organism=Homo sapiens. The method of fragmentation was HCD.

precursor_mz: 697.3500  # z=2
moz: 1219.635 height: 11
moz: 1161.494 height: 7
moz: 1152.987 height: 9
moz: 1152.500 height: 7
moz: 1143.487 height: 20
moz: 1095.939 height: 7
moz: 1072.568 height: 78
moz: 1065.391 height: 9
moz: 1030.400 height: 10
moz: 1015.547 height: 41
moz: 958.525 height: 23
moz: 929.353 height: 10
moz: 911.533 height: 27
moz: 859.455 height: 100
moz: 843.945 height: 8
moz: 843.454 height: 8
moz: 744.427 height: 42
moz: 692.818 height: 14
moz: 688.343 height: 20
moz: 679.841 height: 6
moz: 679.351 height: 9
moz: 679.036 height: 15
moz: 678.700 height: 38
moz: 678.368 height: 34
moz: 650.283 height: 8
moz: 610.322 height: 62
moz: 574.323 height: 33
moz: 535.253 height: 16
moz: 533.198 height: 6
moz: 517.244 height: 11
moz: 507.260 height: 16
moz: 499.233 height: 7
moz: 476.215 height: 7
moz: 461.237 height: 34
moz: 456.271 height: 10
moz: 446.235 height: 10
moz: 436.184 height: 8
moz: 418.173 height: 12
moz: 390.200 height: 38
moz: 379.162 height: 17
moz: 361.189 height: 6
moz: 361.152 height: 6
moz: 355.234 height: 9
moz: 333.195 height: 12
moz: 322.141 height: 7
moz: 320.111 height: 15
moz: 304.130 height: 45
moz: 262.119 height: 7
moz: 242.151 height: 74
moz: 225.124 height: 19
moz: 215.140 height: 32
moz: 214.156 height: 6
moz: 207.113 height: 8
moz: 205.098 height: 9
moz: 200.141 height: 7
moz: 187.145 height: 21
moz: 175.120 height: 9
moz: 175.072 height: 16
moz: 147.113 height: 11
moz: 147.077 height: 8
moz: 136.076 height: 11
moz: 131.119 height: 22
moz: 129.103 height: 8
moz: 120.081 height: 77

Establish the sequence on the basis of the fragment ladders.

The precursor appears at m/z 697.3500 with charge 2+; its neutral mass is 1392.685 Da.

y fragments, read from the C-terminus, starting with one water and one proton (19.018):
y1 147.113: +128.095 = K
y? 390.200: +243.087 = a gap consistent with D + Q, or E + N, or G + W
y? 461.237: +71.037 = A
y? 574.323: +113.086 = L/I
y? 744.427: +170.104 = a gap consistent with A + V, or G + L/I
y? 859.455: +115.028 = D
y? 958.525: +99.070 = V
y? 1015.547: +57.022 = G
y? 1072.568: +57.021 = G
y? 1219.635: +147.067 = F
MH+ - last y ion: 174.06 = maybe S + S

The b series goes from the N-terminus, and its starting value is a proton (1.007):
b2 175.072: +174.065 = maybe S + S
b3 322.141: +147.069 = F
b4 379.162: +57.021 = G
b5 436.184: +57.022 = G
b6 535.253: +99.069 = V
b7 650.283: +115.030 = D

Putting the steps together: {174.065}FGGVD{170.104}LA{243.087}K. This is not a full sequence. Mass does not tell L from I, so L stands for either.

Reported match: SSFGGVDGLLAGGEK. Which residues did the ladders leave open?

- SS: calculated 174.064, observed 174.065
- GL: calculated 170.106, observed 170.104
- GGE: calculated 243.086, observed 243.087
Total: 1392.689 Da calculated, 1392.685 Da from the precursor.

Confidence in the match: 90%
Peak assignments: 147.11 (y1) | 390.20 (y4) | 461.24 (y5) | 574.32 (y6) | 744.43 (y8) | 859.46 (y9) | 958.53 (y10) | 1015.55 (y11) | 1072.57 (y12) | 1219.64 (y13) | 610.32 (y13(2+)) | 175.07 (b2) | 322.14 (b3) | 379.16 (b4) | 436.18 (b5) | 535.25 (b6) | 650.28 (b7) | 129.10 (y1-18) | 304.13 (b3-18) | 361.15 (b4-18) | 418.17 (b5-18) | 517.24 (b6-18) | 147.08 (a2) | 507.26 (a6) | 688.34 (p-18(2+)) | 205.10 (FG internal) | 242.15 (LAG internal) | 262.12 (FGG internal) | 355.23 (GLLA internal) | 361.19 (FGGV internal) | 120.08 (imm(F))